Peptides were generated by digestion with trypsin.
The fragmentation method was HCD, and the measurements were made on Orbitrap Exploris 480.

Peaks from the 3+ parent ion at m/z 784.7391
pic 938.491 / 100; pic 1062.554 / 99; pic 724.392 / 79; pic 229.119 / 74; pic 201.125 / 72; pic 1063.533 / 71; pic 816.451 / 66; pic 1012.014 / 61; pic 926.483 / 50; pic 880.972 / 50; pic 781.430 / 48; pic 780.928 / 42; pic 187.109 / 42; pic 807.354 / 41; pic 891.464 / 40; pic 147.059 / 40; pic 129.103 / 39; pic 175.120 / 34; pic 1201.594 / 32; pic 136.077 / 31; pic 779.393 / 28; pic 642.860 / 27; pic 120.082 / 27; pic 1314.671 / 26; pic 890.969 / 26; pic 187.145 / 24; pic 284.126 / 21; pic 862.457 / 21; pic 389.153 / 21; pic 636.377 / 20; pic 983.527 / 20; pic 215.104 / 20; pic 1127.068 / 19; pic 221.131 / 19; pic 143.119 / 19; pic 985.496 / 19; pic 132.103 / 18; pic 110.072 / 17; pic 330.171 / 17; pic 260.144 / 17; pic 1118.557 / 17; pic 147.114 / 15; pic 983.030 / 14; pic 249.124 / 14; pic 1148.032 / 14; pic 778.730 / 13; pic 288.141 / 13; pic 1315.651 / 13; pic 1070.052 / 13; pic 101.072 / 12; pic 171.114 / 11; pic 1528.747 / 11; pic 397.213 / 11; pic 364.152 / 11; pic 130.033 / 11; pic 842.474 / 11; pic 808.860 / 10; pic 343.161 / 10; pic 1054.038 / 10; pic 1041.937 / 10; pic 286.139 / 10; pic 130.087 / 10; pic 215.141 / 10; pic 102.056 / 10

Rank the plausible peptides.
1. VETFDEALYAQSRPGLTLADR, confident, 99%

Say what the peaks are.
{"y1": 175.12, "y8": 842.47, "y12++": 642.86, "y13++": 724.39, "y14++": 780.93, "y15++": 816.45, "y16++": 880.97, "y17++": 938.49, "y18++": 1012.01, "y19++": 1062.55, "y20++": 1127.07, "b2": 229.12, "b3": 330.17, "y19-NH3++": 1054.04, "y20-NH3++": 1118.56, "a2": 201.13, "prec-H2O+++": 778.73, "int GL-CO": 143.12, "int GL": 171.11, "int LT-CO": 187.15, "int LT": 215.14, "int TF-CO": 221.13, "int TF": 249.12, "int TFD": 364.15, "Q immonium": 101.07, "E immonium": 102.06, "F immonium": 120.08, "Y immonium": 136.08, "y14++ M+1": 781.43}